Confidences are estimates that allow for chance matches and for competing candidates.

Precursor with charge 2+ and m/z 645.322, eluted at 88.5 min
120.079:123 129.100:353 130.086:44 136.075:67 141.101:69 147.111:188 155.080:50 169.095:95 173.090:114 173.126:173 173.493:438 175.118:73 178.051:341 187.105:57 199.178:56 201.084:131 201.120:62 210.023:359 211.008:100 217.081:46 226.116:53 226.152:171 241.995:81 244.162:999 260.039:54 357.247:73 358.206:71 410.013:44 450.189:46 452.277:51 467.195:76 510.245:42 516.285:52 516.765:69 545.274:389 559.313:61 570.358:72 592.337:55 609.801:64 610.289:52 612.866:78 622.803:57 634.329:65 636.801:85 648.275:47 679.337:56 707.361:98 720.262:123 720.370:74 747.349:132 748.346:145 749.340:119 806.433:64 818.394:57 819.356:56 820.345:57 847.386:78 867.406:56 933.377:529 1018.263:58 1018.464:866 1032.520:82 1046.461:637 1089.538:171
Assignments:
147.111	y1
244.162	y2
357.247	y3
570.358	y5
707.361	y6
806.433	y7
1032.520	y9
516.765	y9++
1089.538	y10
545.274	y10++
609.801	y11++
201.084	b2
720.262	b7
933.377	b9
1046.461	b10
129.100	y1-H2O
130.086	y1-NH3
226.152	y2-H2O
173.090	a2
1018.464	a10
636.801	p-NH3++
155.080	int. GP
450.189	int. VD[Cation:Na]VN
Peptide matches:
#1 AEGPEVDVNLPK, carrying a sodium ion in place of a proton (+21.982 Da) at an undetermined site	0.90
Source protein: AHNAK nucleoprotein (Ahnak, E9Q616)
Taxon: Mus musculus
Precursor neutral mass: 1288.629 Da

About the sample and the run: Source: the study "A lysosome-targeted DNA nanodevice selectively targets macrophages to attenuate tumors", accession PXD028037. The biological source of the sample is Mus musculus. Cells lysed in 4% sodium deoxycholate, reduced with DTT, alkylated with iodoacetamide, trypsin digested overnight, SDC removed by TFA precipitation, desalted on Oasis HLB µElution plate; LC-MS/MS on Orbitrap Fusion Lumos. Proteins were digested with trypsin. Recorded with HCD fragmentation (instrument: Orbitrap Fusion Lumos).